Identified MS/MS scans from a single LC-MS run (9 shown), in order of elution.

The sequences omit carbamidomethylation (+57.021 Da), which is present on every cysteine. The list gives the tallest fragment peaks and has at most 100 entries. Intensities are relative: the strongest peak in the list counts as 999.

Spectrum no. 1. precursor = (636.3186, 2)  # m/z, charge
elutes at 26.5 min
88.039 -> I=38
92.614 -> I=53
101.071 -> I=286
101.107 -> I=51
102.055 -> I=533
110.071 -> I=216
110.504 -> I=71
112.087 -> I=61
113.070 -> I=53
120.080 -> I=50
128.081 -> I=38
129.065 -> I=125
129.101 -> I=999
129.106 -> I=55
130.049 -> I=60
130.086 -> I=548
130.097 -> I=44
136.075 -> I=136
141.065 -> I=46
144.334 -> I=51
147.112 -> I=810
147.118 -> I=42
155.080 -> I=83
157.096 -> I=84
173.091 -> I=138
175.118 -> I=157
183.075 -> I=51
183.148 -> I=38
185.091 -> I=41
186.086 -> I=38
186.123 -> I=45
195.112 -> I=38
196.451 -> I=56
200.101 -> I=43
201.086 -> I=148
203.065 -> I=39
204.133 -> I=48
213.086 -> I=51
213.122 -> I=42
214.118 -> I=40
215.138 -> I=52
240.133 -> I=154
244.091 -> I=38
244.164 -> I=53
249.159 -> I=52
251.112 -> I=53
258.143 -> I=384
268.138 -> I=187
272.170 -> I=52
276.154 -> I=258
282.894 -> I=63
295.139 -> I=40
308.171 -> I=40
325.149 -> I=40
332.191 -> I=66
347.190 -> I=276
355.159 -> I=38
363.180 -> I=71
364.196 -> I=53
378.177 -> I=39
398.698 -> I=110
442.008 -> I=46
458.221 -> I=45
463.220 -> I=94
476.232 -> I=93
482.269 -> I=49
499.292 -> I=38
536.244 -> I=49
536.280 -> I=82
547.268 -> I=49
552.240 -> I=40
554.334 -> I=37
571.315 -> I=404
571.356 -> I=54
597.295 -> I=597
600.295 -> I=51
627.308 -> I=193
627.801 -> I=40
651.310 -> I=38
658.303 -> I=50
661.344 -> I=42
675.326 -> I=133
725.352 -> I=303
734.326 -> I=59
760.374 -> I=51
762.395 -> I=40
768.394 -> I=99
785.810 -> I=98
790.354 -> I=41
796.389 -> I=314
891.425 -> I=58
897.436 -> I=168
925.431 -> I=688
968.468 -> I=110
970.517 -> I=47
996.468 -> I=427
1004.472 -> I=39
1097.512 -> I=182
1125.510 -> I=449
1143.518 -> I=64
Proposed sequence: (pyro)-QRITDQAEAEK
Assignment confidence: fairly confident, 90%
Runners-up: nothing close
Chemical formula: C52H86N16O21
Calculated mass: 1270.6153 Da
Share of listed intensity explained: 71%
Protein match: Major vault protein (MVP, A0A671WGR6)
Taxon: Sparus aurata
Precursor neutral mass: 1270.623 Da
Peaks accounted for:
88.04,imm. D
101.07,imm. Q
101.11,imm. K
102.06,imm. E
112.09,imm. R-NH3
129.10,y1-H2O
130.09,y1-NH3
147.11,y1
173.09,int. AE-CO
183.08,int. AE-H2O
200.10,int. QA
201.09,int. AE
215.14,int. IT
244.09,int. DQ
251.11,b2-NH3
258.14,y2-H2O
268.14,b2
276.15,y2
347.19,y3
363.18,b6^2
364.20,b3-NH3
398.70,b7^2
458.22,y4-H2O
463.22,b8^2
476.23,y4
482.27,b4
547.27,y5
597.30,b5
627.31,precursor-H2O^2
627.80,precursor-NH3^2
658.30,y6-NH3
675.33,y6
725.35,b6
768.39,a7
790.35,y7
796.39,b7
897.44,a8
925.43,b8
968.47,a9
996.47,b9
1097.51,a10
1125.51,b10

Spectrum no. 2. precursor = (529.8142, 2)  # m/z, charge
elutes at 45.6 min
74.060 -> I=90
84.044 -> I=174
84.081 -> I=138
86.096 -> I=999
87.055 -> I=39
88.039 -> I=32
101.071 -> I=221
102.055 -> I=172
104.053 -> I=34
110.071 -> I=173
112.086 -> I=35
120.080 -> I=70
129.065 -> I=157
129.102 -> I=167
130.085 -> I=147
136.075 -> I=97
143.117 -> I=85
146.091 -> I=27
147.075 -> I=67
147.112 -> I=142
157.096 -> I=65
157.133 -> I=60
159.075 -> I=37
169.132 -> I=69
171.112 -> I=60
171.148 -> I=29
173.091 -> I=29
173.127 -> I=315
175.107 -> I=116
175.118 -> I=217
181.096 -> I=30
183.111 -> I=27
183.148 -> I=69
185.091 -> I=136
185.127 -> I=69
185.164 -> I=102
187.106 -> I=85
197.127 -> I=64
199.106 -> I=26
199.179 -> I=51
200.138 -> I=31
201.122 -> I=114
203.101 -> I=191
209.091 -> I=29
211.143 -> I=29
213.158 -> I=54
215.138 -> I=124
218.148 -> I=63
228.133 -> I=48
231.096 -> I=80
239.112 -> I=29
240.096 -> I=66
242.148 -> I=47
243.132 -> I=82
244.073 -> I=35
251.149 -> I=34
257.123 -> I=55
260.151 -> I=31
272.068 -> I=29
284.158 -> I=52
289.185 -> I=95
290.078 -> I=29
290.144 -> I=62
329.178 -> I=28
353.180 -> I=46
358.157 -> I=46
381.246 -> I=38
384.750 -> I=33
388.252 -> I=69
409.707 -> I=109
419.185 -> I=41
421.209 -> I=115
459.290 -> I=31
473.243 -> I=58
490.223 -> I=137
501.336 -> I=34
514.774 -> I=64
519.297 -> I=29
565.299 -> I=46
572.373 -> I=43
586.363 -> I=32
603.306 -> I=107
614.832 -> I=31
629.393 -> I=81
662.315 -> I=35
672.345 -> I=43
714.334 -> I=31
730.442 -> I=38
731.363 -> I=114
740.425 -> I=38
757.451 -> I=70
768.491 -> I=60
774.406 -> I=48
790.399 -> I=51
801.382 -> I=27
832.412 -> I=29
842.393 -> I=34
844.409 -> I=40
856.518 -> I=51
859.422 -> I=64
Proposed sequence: TTVQQIVAAK
Assignment confidence: confident, 99%
Runners-up: nothing close
Chemical formula: C46H83N13O15
Calculated mass: 1057.6132 Da
Share of listed intensity explained: 41%
Protein match: Tripartite motif containing 16 (trim16, A0A671XPR1)
Taxon: Sparus aurata
Precursor neutral mass: 1057.614 Da
Peaks accounted for:
74.06,a1
84.04,imm. Q-NH3
84.08,imm. K-NH3
86.10,imm. L/I
101.07,imm. Q
129.10,y1-H2O
130.09,y1-NH3
147.11,y1
175.11,a2
185.09,b2-H2O
200.14,y2-H2O
201.12,y2-NH3
203.10,b2
218.15,y2
242.15,int. VAA
284.16,b3-H2O
289.19,y3
329.18,int. TVQ
388.25,y4
501.34,y5
629.39,y6
740.43,y7-NH3
757.45,y7
856.52,y8

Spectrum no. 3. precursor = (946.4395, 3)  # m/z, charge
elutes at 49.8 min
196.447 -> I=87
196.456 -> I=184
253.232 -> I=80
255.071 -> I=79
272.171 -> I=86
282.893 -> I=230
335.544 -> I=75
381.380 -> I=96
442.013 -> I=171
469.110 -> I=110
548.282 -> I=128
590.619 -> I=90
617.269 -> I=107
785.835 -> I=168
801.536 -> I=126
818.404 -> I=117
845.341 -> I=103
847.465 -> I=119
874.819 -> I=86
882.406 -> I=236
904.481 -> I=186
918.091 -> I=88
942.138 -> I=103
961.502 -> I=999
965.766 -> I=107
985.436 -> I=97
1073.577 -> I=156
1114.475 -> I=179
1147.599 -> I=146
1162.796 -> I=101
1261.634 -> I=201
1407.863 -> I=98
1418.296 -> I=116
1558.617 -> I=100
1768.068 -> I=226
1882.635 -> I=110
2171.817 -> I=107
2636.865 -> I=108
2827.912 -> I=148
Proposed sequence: EAEMRPAAEESSNSSNSVGGGSSTVLQR
Assignment confidence: fairly confident, 90%
Runners-up: nothing close
Chemical formula: C111H185N37O48S
Calculated mass: 2836.2893 Da
Share of listed intensity explained: 35%
Protein match: Angiomotin (AMOT, A0A671XIW6)
Taxon: Sparus aurata
Precursor neutral mass: 2836.297 Da
Peaks accounted for:
617.27,b5
847.47,y8
904.48,y9
961.50,y10
985.44,b9
1114.48,b10
1147.60,y12
1261.63,y13

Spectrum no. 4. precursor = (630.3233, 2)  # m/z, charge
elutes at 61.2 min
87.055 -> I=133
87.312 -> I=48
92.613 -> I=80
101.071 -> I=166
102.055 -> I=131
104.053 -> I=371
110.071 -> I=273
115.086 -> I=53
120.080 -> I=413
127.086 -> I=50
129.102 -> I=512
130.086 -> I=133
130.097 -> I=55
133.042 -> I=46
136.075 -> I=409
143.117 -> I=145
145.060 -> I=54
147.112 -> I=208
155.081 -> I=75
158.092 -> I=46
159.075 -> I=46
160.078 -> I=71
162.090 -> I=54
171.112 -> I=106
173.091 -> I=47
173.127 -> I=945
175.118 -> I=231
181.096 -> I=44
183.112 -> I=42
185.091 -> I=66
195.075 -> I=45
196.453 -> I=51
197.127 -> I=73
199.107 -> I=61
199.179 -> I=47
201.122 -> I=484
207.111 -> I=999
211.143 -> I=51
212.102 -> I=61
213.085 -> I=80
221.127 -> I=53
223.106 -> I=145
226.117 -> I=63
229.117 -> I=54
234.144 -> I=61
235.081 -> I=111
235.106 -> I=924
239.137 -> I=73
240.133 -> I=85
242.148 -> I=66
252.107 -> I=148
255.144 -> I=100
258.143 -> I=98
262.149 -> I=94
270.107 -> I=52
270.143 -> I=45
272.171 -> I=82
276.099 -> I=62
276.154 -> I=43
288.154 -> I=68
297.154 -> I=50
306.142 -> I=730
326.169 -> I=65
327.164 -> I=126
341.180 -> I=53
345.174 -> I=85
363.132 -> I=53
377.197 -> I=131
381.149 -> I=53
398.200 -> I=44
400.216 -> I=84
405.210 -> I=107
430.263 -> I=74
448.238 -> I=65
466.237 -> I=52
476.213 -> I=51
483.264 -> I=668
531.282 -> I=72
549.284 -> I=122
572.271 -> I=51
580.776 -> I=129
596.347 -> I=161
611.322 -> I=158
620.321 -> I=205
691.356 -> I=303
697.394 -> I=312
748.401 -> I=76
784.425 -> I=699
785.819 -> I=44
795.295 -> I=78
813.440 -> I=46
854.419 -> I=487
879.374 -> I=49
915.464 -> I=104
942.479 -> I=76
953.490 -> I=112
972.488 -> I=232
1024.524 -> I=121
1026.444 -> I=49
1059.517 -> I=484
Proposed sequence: SLSGMSTLPNPR
Assignment confidence: confident, 99%
Runners-up: nothing close
Chemical formula: C52H90N16O18S
Calculated mass: 1258.6340 Da
Share of listed intensity explained: 36%
Protein match: Tight junction protein 3 (tjp3, A0A671U5G7)
Taxon: Sparus aurata
Precursor neutral mass: 1258.632 Da
Peaks accounted for:
87.06,imm. N
104.05,imm. M
158.09,y1-NH3
173.13,a2
175.12,y1
183.11,b2-H2O
201.12,b2
240.13,int. LSG-H2O
255.14,y2-NH3
258.14,int. LSG
270.14,b3-H2O
272.17,y2
276.10,int. SGM
288.15,b3
327.16,b4-H2O
345.17,b4
363.13,int. SGMS
466.24,y4-NH3
476.21,b5
483.26,y4
596.35,y5
697.39,y6
784.43,y7
915.46,y8
972.49,y9
1059.52,y10

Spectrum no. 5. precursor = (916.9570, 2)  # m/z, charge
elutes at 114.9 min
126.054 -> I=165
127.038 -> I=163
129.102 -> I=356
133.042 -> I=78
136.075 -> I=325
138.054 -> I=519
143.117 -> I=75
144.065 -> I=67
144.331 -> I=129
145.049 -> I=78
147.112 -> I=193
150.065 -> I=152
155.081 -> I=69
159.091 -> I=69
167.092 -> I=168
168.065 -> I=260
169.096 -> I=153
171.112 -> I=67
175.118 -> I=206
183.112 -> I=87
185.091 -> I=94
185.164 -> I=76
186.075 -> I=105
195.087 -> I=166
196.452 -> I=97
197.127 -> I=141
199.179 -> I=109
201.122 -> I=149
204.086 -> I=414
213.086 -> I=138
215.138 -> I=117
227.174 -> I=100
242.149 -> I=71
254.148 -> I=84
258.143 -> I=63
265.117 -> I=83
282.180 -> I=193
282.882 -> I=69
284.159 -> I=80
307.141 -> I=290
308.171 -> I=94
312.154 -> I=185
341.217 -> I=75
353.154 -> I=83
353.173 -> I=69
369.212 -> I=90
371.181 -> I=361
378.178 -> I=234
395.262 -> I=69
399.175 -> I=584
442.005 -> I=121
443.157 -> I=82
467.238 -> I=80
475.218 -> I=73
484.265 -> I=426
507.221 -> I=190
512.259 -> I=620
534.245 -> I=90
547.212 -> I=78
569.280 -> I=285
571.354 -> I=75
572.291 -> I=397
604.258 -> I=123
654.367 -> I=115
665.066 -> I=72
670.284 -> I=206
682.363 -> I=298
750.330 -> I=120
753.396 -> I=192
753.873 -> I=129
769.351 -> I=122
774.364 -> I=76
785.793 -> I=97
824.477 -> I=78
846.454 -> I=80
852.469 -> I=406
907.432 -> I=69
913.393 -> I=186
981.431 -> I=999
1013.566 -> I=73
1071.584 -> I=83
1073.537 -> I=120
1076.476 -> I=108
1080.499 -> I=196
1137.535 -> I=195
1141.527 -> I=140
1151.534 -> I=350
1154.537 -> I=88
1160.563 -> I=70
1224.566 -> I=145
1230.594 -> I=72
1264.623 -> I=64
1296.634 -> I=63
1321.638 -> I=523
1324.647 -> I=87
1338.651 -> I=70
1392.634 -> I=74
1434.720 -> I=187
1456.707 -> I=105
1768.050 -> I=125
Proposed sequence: GFGHIGIAVPDVYEACK
Assignment confidence: confident, 99%
Runners-up: nothing close
Chemical formula: C83H125N21O24S
Calculated mass: 1831.8927 Da
Share of listed intensity explained: 50%
Protein match: Lactoylglutathione lyase (GLO1, A0A671YMR3)
Taxon: Sparus aurata
Precursor neutral mass: 1831.899 Da
Peaks accounted for:
129.10,y1-H2O
133.04,imm. C(cam)
136.08,imm. Y
147.11,y1
242.15,int. GIA
307.14,y2
308.17,int. GHI
312.15,int. VPD
341.22,int. GIAV
371.18,a4
378.18,y3
399.18,b4
475.22,int. PDVY
484.27,a5
507.22,y4
512.26,b5
569.28,b6
604.26,int. PDVYE
654.37,a7
670.28,y5
682.36,b7
753.40,b8
769.35,y6
824.48,a9
852.47,b9
981.43,y8
1080.50,y9
1151.53,y10
1264.62,y11
1321.64,y12
1434.72,y13

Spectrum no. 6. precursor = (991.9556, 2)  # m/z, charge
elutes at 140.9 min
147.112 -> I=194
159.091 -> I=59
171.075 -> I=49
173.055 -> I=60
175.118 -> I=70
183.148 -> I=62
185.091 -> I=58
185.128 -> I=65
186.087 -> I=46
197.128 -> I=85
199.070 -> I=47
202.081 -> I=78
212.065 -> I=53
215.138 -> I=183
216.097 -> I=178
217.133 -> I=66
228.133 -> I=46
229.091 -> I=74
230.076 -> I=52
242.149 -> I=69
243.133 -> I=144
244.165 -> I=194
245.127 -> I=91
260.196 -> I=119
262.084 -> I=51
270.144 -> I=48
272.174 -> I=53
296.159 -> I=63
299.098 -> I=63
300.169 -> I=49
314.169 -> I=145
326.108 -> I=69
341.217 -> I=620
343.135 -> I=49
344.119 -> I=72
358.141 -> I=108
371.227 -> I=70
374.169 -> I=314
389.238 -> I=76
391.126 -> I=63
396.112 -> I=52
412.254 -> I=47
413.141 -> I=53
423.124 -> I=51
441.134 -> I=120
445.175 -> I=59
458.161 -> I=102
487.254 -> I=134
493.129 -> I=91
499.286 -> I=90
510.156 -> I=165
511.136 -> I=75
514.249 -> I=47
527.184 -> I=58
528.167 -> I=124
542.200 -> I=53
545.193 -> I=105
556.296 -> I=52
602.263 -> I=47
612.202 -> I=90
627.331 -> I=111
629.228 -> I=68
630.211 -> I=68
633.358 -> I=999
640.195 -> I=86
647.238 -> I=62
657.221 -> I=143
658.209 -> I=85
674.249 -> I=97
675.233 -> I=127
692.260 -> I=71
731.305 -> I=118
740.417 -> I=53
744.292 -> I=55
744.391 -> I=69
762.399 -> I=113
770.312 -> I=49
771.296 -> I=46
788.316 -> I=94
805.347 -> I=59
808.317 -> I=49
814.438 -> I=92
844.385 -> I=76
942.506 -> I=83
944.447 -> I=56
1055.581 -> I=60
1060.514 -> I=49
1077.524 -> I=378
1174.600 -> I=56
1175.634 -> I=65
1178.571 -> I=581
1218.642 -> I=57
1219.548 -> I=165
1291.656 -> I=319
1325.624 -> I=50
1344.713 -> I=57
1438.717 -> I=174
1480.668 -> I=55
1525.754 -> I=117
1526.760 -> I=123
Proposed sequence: DGGNNSFITSPMEPFEIK
Assignment confidence: fairly confident, 90%
Runners-up: nothing close
Chemical formula: C87H131N21O30S
Calculated mass: 1981.9091 Da
Share of listed intensity explained: 57%
Protein match: dipeptidyl-peptidase IV (DPP9, A0A671VDL2)
Taxon: Sparus aurata
Precursor neutral mass: 1981.897 Da
Peaks accounted for:
147.11,y1
173.06,b2
185.09,int. SP
197.13,int. IT-H2O
202.08,a3
212.07,b3-H2O
215.14,int. IT
217.13,int. PF-CO
229.09,int. NN
230.08,b3
243.13,int. EI
245.13,int. PF
260.20,y2
326.11,b4-H2O
343.14,int. GGNN
344.12,b4
358.14,int. PME
371.23,y3-H2O
374.17,int. EPF
389.24,y3
441.13,b5-NH3
445.18,int. SPME
458.16,b5
487.25,int. PFEI
527.18,b6-H2O
528.17,b6-NH3
545.19,b6
602.26,int. PMEPF
633.36,y5
674.25,b7-H2O
675.23,b7-NH3
692.26,b7
731.31,int. PMEPFE
744.39,y6-H2O
762.40,y6
788.32,b8-NH3
805.35,b8
1077.52,y9
1178.57,y10
1291.66,y11
1438.72,y12
1525.75,y13
1526.76,y13+i

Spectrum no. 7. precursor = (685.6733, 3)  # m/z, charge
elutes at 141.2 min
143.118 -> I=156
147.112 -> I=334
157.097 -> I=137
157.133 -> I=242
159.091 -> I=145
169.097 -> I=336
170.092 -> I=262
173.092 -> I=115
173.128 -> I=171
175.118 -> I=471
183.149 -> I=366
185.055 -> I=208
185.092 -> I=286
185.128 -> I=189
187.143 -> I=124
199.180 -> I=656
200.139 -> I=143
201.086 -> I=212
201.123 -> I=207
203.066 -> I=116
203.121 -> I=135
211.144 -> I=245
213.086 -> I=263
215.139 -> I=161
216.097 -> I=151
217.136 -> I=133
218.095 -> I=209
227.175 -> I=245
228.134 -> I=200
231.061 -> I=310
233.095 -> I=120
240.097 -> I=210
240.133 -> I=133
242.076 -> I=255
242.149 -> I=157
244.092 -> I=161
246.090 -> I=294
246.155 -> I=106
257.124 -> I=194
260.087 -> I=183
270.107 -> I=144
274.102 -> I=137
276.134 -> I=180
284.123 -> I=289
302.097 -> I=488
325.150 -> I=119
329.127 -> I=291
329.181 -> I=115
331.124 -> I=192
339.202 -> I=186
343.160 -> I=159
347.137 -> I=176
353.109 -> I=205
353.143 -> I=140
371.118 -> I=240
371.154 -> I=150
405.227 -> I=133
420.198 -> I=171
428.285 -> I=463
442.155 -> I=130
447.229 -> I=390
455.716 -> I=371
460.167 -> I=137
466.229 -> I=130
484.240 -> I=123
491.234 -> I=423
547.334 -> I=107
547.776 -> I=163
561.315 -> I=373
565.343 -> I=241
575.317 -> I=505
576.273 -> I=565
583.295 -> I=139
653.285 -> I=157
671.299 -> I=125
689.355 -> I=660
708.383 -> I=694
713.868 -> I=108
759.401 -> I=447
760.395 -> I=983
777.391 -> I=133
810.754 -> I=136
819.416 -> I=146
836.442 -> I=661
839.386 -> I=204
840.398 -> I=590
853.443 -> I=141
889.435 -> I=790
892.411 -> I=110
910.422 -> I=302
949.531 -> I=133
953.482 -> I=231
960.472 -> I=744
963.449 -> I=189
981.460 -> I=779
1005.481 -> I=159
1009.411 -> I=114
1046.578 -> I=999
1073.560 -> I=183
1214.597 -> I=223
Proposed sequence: NMTMFQQQPLQFGVMVR
Assignment confidence: confident, 99%
Runners-up: nothing close
Chemical formula: C90H143N25O24S3
Calculated mass: 2053.9900 Da
Share of listed intensity explained: 18%
Protein match: Signal transducer and activator of transcription (stat6, A0A671XTV0)
Taxon: Sparus aurata
Precursor neutral mass: 2053.998 Da
Peaks accounted for:
175.12,y1
218.10,a2
246.09,b2
329.13,b3-H2O
347.14,b3
405.23,y3
460.17,b4-H2O
561.32,y5
708.38,y6
819.42,y7-NH3
836.44,y7
949.53,y8
1009.41,b8
1046.58,y9
Another precursor seems to contribute: PSSAGPSSPAAALAEALENSAR, charge 3, m/z 685.34; its peaks: b2 185.09, y2 246.16, b4 343.16, y4 447.23, y5 576.27, b8 671.30, y6 689.36, y7 760.40, b10 839.39, y8 889.44, b11 910.42, y9 960.47, b12 981.46, y10 1073.56

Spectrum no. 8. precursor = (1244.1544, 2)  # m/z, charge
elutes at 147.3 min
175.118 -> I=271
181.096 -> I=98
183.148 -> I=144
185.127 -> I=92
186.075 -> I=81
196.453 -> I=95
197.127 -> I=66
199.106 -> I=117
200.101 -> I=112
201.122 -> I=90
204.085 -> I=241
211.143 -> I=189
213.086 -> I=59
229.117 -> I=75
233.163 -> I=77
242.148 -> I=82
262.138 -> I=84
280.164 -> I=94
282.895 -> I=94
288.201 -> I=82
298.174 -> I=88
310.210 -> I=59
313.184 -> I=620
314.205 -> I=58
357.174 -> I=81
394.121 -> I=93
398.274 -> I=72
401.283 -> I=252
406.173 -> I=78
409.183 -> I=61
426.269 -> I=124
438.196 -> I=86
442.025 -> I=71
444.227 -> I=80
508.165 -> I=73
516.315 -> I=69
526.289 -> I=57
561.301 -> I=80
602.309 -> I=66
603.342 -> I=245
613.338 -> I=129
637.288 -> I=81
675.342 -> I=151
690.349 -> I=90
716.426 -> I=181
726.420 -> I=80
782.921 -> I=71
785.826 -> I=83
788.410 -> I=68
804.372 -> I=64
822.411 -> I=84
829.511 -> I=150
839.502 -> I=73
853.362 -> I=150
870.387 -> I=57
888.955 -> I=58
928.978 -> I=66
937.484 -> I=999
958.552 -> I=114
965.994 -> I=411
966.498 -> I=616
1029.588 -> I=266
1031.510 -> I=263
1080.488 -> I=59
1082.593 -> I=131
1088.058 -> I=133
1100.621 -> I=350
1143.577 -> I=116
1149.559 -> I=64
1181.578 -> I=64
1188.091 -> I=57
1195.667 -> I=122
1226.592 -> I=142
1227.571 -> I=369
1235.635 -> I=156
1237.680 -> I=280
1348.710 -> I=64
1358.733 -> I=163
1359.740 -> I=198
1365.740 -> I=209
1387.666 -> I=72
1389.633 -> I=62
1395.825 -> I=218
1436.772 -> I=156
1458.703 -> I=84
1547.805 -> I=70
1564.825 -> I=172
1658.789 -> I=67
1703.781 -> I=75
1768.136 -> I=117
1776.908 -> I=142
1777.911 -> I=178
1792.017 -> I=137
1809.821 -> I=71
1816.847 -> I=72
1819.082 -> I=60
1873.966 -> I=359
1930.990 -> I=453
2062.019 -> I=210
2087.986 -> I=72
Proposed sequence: IAQIMGPPDQAQHAAEIISDLLR
Assignment confidence: confident, 99%
Runners-up: nothing close
Chemical formula: C108H179N31O34S
Calculated mass: 2486.2951 Da
Share of listed intensity explained: 63%
Protein match: Far upstream element (FUSE) binding protein 1 (FUBP1, A0A671VBB2)
Taxon: Sparus aurata
Precursor neutral mass: 2486.294 Da
Peaks accounted for:
175.12,y1
185.13,b2
200.10,int. AQ
201.12,int. IS
213.09,int. PD
229.12,int. DL
242.15,int. QI
288.20,y2
313.18,b3
314.21,int. IIS
398.27,a4
401.28,y3
409.18,int. HAAE
426.27,b4
438.20,int. PPDQ
444.23,int. AQIM
516.32,y4
603.34,y5
637.29,int. PPDQAQ
716.43,y6
782.92,y14^2
829.51,y7
888.96,y16^2
928.98,y17-NH3^2
937.48,y17^2
958.55,y8
965.99,y18^2
966.50,y18^2+i
1029.59,y9
1031.51,y19^2
1088.06,y20^2
1100.62,y10
1143.58,y21-NH3^2
1235.64,precursor-NH3^2
1237.68,y11
1348.71,y12-NH3
1365.74,y12
1387.67,b13
1436.77,y13
1458.70,b14
1547.81,y14-NH3
1564.83,y14
1658.79,b16
1776.91,y16
1777.91,y16+i
1873.97,y17
1930.99,y18
2062.02,y19

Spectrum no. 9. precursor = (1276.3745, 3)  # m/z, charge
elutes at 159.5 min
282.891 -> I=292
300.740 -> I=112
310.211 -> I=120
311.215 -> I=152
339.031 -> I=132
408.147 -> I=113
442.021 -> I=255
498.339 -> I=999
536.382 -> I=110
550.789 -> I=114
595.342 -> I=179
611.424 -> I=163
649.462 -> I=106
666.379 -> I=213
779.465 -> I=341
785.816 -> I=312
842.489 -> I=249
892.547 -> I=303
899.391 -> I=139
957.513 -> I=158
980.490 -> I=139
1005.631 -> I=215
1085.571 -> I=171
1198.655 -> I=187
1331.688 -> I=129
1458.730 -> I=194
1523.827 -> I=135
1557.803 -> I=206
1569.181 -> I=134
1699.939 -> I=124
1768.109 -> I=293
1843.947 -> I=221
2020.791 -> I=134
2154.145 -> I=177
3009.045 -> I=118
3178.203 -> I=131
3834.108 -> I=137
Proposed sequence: DQPVILLLLDITPMLPVLEGVVMELQDCALPLLR
Assignment confidence: fairly confident, 90%
Runners-up: nothing close
Chemical formula: C174H296N40O49S3
Calculated mass: 3826.1062 Da
Share of listed intensity explained: 53%
Protein match: Malate dehydrogenase (MDH1, A0A671TZV7)
Taxon: Sparus aurata
Precursor neutral mass: 3826.102 Da
Peaks accounted for:
310.21,int. PVI
498.34,y4
536.38,int. PVILL
595.34,int. PVLEGV
611.42,y5
649.46,int. PVILLL
666.38,b6
779.47,b7
842.49,y7
892.55,b8
957.51,y8
1005.63,b9
1085.57,y9
1198.66,y10
1458.73,y12
1557.80,y13

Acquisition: Biological source: Sparus aurata. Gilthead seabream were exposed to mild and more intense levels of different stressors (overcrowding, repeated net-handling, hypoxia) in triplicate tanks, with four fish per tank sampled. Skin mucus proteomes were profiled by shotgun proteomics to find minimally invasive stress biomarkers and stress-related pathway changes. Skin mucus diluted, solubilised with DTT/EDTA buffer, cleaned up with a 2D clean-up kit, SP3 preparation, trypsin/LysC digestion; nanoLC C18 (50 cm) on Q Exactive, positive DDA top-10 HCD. Protein digestion was performed with trypsin. Instrument of acquisition: Q Exactive.